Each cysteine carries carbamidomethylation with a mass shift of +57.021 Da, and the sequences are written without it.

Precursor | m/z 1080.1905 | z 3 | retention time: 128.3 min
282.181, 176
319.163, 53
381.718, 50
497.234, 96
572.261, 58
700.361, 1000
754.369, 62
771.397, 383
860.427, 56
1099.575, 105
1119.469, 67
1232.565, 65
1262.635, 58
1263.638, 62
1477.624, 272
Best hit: NMPGSVIAM(+15.99)ANM(+15.99)DIPAIFAYGGTIAPGNLDGK [0.20]; NM(+15.99)PGSVIAM(+15.99)ANMDIPAIFAYGGTIAPGNLDGK [0.20]; NM(+15.99)PGSVIAMANM(+15.99)DIPAIFAYGGTIAPGNLDGK [0.15]
Precursor neutral mass: 3237.550 Da
Annotation for the first candidate:
282.181, 176 [internal IPA]
319.163, 53 [y3]
381.718, 50 [unknown]
497.234, 96 [internal PGNLD]
572.261, 58 [unknown]
700.361, 1000 [y7]
754.369, 62 [y8-NH3]
771.397, 383 [y8]
860.427, 56 [unknown]
1099.575, 105 [y12]
1119.469, 67 [unknown]
1232.565, 65 [unknown]
1262.635, 58 [y13]
1263.638, 62 [y13 13C]
1477.624, 272 [b14]

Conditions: The sample comes from Streptococcus mutans serotype C. Sample details: material: cytoplasmic membrane; medium: Terleckyj defined medium; genotype: sfp deletion. enzyme=trypsin. The mass spectrometer used for acquisition was Q Exactive HF.